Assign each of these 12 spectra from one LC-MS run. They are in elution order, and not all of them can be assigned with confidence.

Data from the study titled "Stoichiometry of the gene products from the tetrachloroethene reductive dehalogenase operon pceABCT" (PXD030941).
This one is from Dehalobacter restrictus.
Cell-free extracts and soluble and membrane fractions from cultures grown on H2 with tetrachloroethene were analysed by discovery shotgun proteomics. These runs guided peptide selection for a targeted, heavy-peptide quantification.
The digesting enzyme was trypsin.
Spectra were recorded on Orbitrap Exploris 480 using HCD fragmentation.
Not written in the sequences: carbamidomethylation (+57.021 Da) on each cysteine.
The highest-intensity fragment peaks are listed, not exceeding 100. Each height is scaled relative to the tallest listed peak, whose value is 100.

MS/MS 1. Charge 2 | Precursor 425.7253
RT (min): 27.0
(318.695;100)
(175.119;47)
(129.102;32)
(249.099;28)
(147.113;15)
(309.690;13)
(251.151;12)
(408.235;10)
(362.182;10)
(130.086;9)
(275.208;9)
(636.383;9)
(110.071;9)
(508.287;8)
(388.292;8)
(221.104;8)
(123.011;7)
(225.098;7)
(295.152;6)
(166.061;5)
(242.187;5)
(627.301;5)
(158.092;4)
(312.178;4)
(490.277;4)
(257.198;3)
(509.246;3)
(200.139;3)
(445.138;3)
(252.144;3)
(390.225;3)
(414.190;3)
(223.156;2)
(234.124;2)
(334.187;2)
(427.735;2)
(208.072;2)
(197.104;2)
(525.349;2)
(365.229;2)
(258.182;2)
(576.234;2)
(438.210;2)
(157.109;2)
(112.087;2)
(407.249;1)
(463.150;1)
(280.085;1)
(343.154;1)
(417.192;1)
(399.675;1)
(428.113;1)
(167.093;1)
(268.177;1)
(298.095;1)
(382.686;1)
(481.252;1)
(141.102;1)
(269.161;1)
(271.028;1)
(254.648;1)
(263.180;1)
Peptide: unknown

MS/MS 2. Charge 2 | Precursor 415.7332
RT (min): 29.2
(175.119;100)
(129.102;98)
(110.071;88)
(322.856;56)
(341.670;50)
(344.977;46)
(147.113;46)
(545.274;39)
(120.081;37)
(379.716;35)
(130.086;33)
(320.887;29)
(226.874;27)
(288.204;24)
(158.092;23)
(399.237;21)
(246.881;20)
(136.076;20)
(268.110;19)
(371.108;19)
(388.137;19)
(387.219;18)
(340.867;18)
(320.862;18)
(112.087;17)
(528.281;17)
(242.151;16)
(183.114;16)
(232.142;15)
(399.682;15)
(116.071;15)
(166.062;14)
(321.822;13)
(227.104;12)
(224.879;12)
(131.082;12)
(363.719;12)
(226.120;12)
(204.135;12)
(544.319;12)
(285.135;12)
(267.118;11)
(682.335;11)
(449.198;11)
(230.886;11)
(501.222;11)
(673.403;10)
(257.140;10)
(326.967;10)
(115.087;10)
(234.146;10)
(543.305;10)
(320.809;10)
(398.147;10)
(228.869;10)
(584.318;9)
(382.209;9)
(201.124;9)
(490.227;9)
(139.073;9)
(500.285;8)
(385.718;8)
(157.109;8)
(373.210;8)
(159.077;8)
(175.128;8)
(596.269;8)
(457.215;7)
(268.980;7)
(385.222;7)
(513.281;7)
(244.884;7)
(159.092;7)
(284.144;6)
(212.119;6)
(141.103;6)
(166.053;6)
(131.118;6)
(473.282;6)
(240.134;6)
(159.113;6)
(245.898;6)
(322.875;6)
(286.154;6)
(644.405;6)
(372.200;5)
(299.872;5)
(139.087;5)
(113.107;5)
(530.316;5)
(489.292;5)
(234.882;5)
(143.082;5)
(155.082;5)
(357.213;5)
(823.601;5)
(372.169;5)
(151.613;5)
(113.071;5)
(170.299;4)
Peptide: unidentified

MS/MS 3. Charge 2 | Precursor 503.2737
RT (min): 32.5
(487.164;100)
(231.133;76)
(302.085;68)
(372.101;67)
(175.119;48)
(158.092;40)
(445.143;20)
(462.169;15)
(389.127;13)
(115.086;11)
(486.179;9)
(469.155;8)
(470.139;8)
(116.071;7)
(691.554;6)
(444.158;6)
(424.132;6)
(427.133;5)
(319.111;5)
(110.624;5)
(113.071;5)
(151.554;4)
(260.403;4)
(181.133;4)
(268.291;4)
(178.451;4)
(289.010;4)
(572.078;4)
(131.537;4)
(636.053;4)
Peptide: no reliable match

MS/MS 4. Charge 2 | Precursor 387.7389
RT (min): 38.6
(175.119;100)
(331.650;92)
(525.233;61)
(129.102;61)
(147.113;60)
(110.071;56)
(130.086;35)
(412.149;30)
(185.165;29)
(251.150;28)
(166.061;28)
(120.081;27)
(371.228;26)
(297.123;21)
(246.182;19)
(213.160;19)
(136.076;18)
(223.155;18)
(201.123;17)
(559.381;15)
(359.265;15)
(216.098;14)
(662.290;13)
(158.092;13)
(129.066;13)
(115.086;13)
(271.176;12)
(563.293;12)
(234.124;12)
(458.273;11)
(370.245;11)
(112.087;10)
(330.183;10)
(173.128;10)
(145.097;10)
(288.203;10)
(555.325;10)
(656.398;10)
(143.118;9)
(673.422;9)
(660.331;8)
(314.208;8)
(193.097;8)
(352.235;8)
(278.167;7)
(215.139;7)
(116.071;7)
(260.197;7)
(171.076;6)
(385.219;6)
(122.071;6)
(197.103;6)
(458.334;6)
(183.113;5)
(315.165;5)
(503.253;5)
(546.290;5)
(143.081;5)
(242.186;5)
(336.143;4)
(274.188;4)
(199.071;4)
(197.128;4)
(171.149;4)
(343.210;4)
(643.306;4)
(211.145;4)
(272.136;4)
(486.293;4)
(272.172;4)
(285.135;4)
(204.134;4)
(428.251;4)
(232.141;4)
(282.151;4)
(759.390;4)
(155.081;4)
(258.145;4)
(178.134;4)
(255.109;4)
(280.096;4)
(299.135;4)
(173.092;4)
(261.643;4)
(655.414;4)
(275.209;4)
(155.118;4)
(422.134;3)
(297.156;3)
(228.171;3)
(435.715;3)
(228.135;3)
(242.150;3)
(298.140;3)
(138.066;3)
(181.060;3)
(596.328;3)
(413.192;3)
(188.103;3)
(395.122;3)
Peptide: TNTVIVK
P(correct): 0.98
Calculated monoisotopic mass: 773.4647 Da | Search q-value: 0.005
Assignments:
- 147.113: y1 +K
- 246.182: y2 +V
- 359.265: y3 +I
- 458.334: y4 +V
- 559.381: y5 +T
- 673.422: y6 +N
- 216.098: b2 +TN
- 129.102: y1-H2O
- 130.086: y1-NH3
- 228.171: y2-H2O
- 655.414: y6-H2O
- 656.398: y6-NH3
- 199.071: b2-NH3
- 299.135: b3-H2O
- 188.103: a2

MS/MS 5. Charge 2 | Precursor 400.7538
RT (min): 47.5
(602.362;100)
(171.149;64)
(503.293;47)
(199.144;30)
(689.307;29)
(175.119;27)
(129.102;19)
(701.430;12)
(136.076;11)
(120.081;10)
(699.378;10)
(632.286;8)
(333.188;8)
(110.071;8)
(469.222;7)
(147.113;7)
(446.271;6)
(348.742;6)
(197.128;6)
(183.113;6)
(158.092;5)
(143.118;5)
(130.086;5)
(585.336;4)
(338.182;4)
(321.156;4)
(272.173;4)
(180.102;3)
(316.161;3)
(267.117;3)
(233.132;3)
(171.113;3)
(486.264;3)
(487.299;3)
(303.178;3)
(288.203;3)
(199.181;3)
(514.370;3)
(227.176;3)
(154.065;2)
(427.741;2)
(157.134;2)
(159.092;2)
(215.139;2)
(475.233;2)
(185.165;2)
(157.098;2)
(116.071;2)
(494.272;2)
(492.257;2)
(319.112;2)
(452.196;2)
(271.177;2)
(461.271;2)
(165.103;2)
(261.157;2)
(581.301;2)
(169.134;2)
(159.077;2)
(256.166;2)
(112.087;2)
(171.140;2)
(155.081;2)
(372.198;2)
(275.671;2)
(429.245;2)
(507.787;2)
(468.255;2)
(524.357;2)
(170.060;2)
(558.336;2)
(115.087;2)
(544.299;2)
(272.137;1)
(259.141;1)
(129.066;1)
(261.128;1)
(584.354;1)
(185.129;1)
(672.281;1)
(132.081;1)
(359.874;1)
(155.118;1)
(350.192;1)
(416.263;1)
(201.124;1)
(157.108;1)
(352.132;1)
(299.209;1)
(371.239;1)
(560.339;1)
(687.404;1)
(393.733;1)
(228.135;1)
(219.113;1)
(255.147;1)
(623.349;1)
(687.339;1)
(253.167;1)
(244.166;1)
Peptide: VVVGLGTR
P(correct): 0.98
Calculated monoisotopic mass: 799.4916 Da | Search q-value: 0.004
Assignments:
- 175.119: y1 +R
- 333.188: y3 +GT
- 446.271: y4 +L
- 503.293: y5 +G
- 602.362: y6 +V
- 701.430: y7 +V
- 199.144: b2 +VV
- 157.108: y1-H2O
- 158.092: y1-NH3
- 259.141: y2-NH3
- 316.161: y3-NH3
- 429.245: y4-NH3
- 486.264: y5-NH3
- 584.354: y6-H2O
- 585.336: y6-NH3
- 171.149: a2
- 129.102: int VG-CO
- 143.118: int GL-CO
- 157.098: int VG
- 159.077: int GT
- 171.113: int GL
- 228.135: int GLG
- 256.166: int VVG
- 112.087: Imm-R-NH3

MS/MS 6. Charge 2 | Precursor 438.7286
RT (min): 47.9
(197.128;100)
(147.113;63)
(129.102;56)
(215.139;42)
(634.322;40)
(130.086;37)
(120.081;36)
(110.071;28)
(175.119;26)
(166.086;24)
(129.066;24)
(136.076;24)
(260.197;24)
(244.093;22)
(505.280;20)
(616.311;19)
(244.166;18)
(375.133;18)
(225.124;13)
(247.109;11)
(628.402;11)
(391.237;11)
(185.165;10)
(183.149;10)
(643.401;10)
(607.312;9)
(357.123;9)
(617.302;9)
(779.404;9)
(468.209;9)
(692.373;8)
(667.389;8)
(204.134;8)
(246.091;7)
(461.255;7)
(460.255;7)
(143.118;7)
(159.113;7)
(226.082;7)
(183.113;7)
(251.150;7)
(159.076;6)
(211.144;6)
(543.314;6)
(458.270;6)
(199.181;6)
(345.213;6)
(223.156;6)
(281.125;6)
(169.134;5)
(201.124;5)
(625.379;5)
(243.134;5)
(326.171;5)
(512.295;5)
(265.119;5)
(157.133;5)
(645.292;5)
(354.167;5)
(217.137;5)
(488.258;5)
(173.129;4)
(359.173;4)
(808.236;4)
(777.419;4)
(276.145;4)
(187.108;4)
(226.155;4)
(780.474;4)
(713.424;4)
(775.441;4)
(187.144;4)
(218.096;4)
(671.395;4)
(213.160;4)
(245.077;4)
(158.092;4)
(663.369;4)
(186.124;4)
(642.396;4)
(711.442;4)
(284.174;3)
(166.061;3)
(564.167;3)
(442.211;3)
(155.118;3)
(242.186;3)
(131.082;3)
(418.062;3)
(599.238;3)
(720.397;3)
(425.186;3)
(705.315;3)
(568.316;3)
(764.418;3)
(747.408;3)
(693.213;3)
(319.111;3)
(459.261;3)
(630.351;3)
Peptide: EIENMIK
P(correct): 0.98
Calculated monoisotopic mass: 875.4423 Da | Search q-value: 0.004
Assignments:
- 147.113: y1 +K
- 260.197: y2 +I
- 391.237: y3 +M
- 505.280: y4 +N
- 634.322: y5 +E
- 747.408: y6 +I
- 243.134: b2 +EI
- 129.102: y1-H2O
- 130.086: y1-NH3
- 242.186: y2-H2O
- 488.258: y4-NH3
- 616.311: y5-H2O
- 617.302: y5-NH3
- 225.124: b2-H2O
- 354.167: b3-H2O
- 468.209: b4-H2O
- 215.139: a2
- 357.123: int ENM-H2O
- 359.173: int NMI
- 375.133: int ENM

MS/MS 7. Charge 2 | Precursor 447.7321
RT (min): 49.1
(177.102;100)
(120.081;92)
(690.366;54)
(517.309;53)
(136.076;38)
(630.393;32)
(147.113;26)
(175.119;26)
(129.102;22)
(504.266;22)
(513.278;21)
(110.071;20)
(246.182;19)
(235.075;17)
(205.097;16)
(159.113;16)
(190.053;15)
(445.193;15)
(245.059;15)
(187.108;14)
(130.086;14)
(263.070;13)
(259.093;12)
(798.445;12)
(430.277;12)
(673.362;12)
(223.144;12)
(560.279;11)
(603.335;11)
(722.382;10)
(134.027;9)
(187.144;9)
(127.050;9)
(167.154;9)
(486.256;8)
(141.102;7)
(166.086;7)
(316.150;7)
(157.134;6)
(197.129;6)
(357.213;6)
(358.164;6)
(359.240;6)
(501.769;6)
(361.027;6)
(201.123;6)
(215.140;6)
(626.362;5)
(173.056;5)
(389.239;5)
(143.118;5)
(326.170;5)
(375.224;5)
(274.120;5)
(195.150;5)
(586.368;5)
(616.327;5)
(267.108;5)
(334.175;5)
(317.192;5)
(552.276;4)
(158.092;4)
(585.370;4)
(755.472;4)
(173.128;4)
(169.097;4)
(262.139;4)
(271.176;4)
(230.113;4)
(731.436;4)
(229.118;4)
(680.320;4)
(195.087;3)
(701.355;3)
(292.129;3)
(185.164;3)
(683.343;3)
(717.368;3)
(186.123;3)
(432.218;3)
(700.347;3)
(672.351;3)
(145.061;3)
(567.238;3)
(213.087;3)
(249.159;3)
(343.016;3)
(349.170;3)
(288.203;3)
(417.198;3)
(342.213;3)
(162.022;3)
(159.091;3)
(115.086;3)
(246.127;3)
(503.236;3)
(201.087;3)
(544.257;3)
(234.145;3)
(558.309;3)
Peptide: unknown

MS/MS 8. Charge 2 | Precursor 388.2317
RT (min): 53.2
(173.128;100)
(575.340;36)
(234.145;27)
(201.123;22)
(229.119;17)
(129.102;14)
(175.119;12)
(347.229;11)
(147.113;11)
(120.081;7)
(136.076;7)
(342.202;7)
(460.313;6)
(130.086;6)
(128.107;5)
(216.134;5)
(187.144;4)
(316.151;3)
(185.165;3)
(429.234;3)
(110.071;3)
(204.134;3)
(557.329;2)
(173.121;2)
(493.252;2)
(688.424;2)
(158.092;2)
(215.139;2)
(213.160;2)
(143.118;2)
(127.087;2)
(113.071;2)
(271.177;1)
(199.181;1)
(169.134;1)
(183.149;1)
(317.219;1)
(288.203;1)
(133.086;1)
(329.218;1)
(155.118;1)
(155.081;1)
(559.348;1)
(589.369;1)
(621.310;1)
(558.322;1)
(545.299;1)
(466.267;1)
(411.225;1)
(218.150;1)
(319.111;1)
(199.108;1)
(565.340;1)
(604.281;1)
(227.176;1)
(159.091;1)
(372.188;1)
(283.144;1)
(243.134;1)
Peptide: no peptide assigned

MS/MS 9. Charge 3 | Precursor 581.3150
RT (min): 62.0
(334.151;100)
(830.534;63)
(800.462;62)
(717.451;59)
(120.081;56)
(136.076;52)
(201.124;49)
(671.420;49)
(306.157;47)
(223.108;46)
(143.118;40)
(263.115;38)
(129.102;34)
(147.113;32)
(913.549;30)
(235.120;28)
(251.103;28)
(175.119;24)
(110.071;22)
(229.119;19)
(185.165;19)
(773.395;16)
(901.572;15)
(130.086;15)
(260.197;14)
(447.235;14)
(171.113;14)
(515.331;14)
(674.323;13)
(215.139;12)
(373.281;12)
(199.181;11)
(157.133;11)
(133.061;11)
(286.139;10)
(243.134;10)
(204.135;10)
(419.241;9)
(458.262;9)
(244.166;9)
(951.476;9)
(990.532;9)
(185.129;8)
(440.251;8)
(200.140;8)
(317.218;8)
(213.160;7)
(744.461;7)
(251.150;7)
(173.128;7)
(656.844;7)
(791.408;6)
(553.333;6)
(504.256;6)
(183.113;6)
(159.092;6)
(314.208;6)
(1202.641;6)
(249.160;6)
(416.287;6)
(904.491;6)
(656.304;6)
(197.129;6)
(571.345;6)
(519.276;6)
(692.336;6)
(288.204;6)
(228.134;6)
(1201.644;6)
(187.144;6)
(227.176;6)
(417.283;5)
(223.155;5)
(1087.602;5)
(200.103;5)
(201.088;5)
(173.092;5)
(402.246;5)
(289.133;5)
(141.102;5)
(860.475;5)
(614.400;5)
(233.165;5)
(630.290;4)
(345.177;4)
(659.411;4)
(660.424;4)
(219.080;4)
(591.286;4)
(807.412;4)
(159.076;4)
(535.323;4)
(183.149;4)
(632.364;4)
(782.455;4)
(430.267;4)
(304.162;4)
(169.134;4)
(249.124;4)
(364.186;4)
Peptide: DLLAQNGEELLEAAKK
P(correct): 0.75
Alternatives: other [0.25]
Assignments:
- 147.113: y1 +K
- 417.283: y4 +AAK
- 659.411: y6 +LE
- 1087.602: y10
- 1201.644: y11 +N
- 229.119: b2 +DL
- 129.102: y1-H2O
- 130.086: y1-NH3
- 656.844: y12-NH3²⁺
- 201.124: a2
- 314.208: a3
- 1202.641: y11 M+1

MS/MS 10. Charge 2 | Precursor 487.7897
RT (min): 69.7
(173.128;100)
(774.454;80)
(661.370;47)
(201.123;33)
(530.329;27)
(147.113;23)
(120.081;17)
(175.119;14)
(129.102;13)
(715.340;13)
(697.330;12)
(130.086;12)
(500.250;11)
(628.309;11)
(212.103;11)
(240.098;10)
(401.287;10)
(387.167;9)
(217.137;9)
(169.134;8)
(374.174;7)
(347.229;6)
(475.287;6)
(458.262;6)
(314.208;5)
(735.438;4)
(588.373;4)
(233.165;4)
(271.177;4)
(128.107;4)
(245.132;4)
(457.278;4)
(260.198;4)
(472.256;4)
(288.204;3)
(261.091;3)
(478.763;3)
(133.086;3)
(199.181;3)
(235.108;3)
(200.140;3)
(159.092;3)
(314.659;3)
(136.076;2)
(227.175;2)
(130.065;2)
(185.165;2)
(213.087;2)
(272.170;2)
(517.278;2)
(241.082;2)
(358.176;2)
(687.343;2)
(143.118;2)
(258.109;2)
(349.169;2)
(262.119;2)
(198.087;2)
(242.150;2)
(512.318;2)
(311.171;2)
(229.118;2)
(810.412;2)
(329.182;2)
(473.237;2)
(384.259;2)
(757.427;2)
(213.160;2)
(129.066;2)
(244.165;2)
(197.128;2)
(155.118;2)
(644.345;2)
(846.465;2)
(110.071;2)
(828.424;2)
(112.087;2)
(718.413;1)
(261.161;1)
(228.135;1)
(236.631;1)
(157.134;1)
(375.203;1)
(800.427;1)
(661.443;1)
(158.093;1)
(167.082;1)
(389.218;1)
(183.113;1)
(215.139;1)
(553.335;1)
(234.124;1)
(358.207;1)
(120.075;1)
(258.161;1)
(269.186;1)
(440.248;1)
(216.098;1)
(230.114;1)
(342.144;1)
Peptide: SILMEILR
P(correct): 0.98
Calculated monoisotopic mass: 973.5630 Da | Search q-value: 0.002
Assignments:
- 175.119: y1 +R
- 288.204: y2 +L
- 401.287: y3 +I
- 530.329: y4 +E
- 661.370: y5 +M
- 774.454: y6 +L
- 201.123: b2 +SI
- 314.208: b3 +L
- 158.093: y1-NH3
- 271.177: y2-NH3
- 384.259: y3-NH3
- 512.318: y4-H2O
- 644.345: y5-NH3
- 757.427: y6-NH3
- 183.113: b2-H2O
- 173.128: a2
- 199.181: int IL-CO
- 217.137: int LM-CO
- 227.175: int IL
- 245.132: int LM
- 261.091: int ME
- 374.174: int LME
- 112.087: Imm-R-NH3

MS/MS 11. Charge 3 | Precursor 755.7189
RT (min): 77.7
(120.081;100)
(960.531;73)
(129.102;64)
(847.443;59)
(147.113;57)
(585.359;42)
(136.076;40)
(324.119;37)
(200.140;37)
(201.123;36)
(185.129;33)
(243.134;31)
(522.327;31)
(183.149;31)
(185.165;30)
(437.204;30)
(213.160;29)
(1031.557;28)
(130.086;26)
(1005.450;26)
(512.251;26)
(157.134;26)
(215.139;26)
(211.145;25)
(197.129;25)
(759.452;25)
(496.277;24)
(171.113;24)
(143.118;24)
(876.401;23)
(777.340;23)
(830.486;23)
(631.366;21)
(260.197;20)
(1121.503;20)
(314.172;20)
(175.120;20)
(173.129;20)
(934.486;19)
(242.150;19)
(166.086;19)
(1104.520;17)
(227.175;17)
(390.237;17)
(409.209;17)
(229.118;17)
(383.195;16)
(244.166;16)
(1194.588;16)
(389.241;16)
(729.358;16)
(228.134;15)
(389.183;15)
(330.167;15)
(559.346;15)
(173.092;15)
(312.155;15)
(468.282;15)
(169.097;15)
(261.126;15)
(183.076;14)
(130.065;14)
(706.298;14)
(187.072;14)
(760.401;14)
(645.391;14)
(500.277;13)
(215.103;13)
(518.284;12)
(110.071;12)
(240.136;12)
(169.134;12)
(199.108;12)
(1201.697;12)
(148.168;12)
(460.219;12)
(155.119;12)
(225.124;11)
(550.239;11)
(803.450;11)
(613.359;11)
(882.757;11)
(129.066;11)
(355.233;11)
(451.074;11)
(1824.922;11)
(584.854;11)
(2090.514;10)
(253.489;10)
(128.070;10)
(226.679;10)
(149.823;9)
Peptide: M[Oxidation]LASSLGAQMDLALSELEELK
P(correct): 0.95
Calculated monoisotopic mass: 2264.1280 Da | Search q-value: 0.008
Assignments:
- 147.113: y1 +K
- 260.197: y2 +L
- 389.241: y3 +E
- 518.284: y4 +E
- 631.366: y5 +L
- 760.401: y6 +E
- 847.443: y7 +S
- 960.531: y8 +L
- 1031.557: y9 +A
- 261.126: b2 +M[Oxidation]L
- 1121.503: b11
- 129.102: y1-H2O
- 130.086: y1-NH3
- 500.277: y4-H2O
- 613.359: y5-H2O
- 197.129: b2-CH4SO
- 729.358: b8-H2O
- 242.150: int LGA
- 312.155: int LSE-H2O
- 330.167: int LSE

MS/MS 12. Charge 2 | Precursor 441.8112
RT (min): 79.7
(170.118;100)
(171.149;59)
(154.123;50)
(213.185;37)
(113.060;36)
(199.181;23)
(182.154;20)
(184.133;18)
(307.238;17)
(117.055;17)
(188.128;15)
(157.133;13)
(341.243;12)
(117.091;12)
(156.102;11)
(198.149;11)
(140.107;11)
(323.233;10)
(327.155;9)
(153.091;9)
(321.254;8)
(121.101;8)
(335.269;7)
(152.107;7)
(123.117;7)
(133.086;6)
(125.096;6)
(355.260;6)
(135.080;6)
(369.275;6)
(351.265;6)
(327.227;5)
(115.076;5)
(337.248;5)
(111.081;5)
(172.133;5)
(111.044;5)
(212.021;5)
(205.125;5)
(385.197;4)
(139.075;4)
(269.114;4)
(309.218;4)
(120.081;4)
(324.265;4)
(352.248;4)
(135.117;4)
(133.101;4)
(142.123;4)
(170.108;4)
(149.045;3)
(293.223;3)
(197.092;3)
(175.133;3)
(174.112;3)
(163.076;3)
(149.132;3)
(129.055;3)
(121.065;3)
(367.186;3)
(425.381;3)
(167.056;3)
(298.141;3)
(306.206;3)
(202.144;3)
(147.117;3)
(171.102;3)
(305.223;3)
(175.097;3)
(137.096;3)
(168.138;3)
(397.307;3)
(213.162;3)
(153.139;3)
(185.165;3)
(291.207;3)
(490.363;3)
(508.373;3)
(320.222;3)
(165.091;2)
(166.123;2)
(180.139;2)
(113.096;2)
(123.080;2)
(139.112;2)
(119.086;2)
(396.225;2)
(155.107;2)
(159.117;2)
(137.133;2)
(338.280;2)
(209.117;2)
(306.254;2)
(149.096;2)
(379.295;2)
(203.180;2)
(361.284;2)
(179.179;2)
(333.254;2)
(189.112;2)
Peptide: unidentified